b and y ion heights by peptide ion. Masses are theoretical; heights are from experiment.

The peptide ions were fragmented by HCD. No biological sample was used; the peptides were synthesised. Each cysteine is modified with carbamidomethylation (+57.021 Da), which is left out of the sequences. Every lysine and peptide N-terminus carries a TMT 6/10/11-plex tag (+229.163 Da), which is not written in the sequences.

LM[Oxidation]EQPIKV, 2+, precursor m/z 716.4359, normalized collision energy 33
343.2543 = 53 "b1"
475.3441 = 32 "y2"
490.2897 = 13 "b2"
588.4282 = 6 "y3"
619.3323 = 21 "b3"
657.8964 = 73 "b7 2+"
685.4810 = 100 "y4"
747.3909 = 38 "b4"
813.5396 = 25 "y5"
942.5822 = 16 "y6"
957.5276 = 10 "b6"
1089.6176 = 14 "y7"

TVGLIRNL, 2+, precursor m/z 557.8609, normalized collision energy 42
132.1019 = 3 "y1"
246.1448 = 8 "y2"
331.2179 = 33 "b1"
402.2459 = 8 "y3"
430.2863 = 18 "b2"
435.2921 = 32 "b6 2+"
487.3078 = 74 "b3"
492.3136 = 11 "b7 2+"
515.3300 = 6 "y4"
600.3918 = 100 "b4"
628.4141 = 3 "y5"
685.4355 = 12 "y6"
713.4759 = 21 "b5"
784.5040 = 14 "y7"

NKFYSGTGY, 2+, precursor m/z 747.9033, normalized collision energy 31
182.0812 = 20 "y1"
239.1026 = 23 "y2"
340.1503 = 6 "y3"
344.2131 = 25 "b1"
506.3050 = 84 "b4 2+"
549.8210 = 80 "b5 2+"
578.3318 = 96 "b6 2+"
628.8556 = 95 "b7 2+"
647.2672 = 5 "y6"
657.3663 = 100 "b8 2+"
701.4710 = 17 "b2"
848.5394 = 28 "b3"
1011.6028 = 27 "b4"
1098.6348 = 18 "b5"
1151.5934 = 17 "y8"
1155.6562 = 14 "b6"
1256.7040 = 6 "b7"

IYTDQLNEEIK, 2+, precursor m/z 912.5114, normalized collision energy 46
343.2543 = 100 "b1"
376.2757 = 55 "y1"
489.3598 = 24 "y2"
506.3176 = 40 "b2"
607.3653 = 13 "b3"
618.4024 = 10 "y3"
722.3922 = 87 "b4"
747.4450 = 4 "y4"
850.4508 = 27 "b5"
861.4879 = 4 "y5"
963.5349 = 5 "b6"
974.5720 = 1 "y6"
1077.5778 = 5 "b7"
1206.6204 = 2 "b8"

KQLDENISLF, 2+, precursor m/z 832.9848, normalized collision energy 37
166.0863 = 2 "y1"
279.1703 = 2 "y2"
536.8238 = 23 "b5 2+"
587.4281 = 4 "b1"
593.8452 = 100 "b6 2+"
650.3873 = 23 "b7 2+"
693.9033 = 25 "b8 2+"
715.4867 = 3 "b2"
750.4453 = 2 "b9 2+"
828.5707 = 1 "b3"
943.5977 = 7 "b4"
1072.6403 = 3 "b5"
1186.6832 = 11 "b6"
1299.7672 = 2 "b7"
1386.7993 = 1 "b8"

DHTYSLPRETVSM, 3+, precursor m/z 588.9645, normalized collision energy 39
150.0583 = 100 "y1"
237.0903 = 50 "y2"
241.6317 = 50 "b2 2+"
292.1555 = 36 "b3 2+"
345.1971 = 87 "b1"
373.6872 = 7 "b4 2+"
417.2032 = 16 "b5 2+"
482.2561 = 76 "b2"
583.3038 = 29 "b3"
600.3221 = 9 "b8 2+"
664.8434 = 11 "b9 2+"
715.3673 = 19 "b10 2+"
722.3502 = 2 "y6"
746.3671 = 7 "b4"
764.9015 = 5 "b11 2+"
808.4175 = 2 "b12 2+"
819.4029 = 44 "y7"
833.3991 = 14 "b5"
932.4870 = 5 "y8"
946.4832 = 9 "b6"
1019.5190 = 26 "y9"
1182.5823 = 5 "y10"

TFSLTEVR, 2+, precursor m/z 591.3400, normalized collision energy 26
175.1190 = 19 "y1"
274.1874 = 100 "y2"
331.2179 = 7 "b1"
478.2863 = 4 "b2"
504.2776 = 2 "y4"
565.3184 = 3 "b3"
678.4024 = 8 "b4"
704.3937 = 3 "y6"
779.4501 = 8 "b5"
851.4622 = 10 "y7"
908.4927 = 97 "b6"
1007.5611 = 16 "b7"

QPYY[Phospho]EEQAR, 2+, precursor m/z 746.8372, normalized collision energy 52
175.1190 = 77 "y1"
246.1561 = 21 "y2"
358.2288 = 100 "b1"
374.2146 = 23 "y3"
455.2816 = 11 "b2"
503.2572 = 12 "y4"
618.3448 = 20 "b3"
632.2998 = 4 "y5"
861.3745 = 3 "b4"
1135.4456 = 1 "y8"